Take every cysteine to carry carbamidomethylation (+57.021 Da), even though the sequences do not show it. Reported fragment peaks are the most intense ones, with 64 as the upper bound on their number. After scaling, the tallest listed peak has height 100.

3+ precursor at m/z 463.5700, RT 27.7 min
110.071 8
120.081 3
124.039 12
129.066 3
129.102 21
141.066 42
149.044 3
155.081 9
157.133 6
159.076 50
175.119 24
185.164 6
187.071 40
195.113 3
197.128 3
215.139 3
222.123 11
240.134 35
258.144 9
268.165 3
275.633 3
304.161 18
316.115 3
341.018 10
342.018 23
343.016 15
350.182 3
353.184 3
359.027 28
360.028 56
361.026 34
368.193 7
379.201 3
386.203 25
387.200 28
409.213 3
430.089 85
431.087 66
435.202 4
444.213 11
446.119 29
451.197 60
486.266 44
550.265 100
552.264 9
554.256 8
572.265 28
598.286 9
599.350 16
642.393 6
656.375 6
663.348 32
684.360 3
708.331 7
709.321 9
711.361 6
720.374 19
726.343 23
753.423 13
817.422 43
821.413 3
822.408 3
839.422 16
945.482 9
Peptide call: GEEKQPGLVM(ox)ER
Confidence in the match: 90%
PTMs: oxidation on M10
Formula: C57H97N17O21S
Calculated monoisotopic mass: 1387.6766 Da
Error: +8.3 ppm
Intensity explained: 58%
Bonds covered: 10 of 11
From protein: LLGL scribble cell polarity complex component 2 (LLGL2, Q6P1M3)
Species: Homo sapiens
Order not fixed by the main ion series: G1-E2
Ions assigned:
m/z 550.265: y4+
m/z 451.197: y3+
m/z 159.076: a2+
m/z 486.266: y4-CH4SO+
m/z 817.422: y7+
m/z 187.071: b2+
m/z 240.134: internal EK-H2O
m/z 663.348: y5+
m/z 387.200: y3-CH4SO+
m/z 572.265: b5+
m/z 386.203: internal EKQ
m/z 175.119: y1+
m/z 726.343: b7+
m/z 720.374: y6+
m/z 304.161: y2+
m/z 599.350: y5-CH4SO+
m/z 839.422: b8+
m/z 753.423: y7-CH4SO+
m/z 444.213: b4+
m/z 258.144: internal EK
m/z 709.321: b7-NH3+
m/z 155.081: internal PG
m/z 945.482: y8+
m/z 554.256: b5-H2O+
m/z 368.193: internal EKQ-H2O
m/z 708.331: b7-H2O+
m/z 656.375: y6-CH4SO+
m/z 409.213: y7++
m/z 822.408: b8-NH3+
m/z 275.633: y4++
m/z 268.165: internal PGL
m/z 821.413: b8-H2O+
m/z 316.115: b3+

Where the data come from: Organism of origin: Homo sapiens. Fragmented by HCD.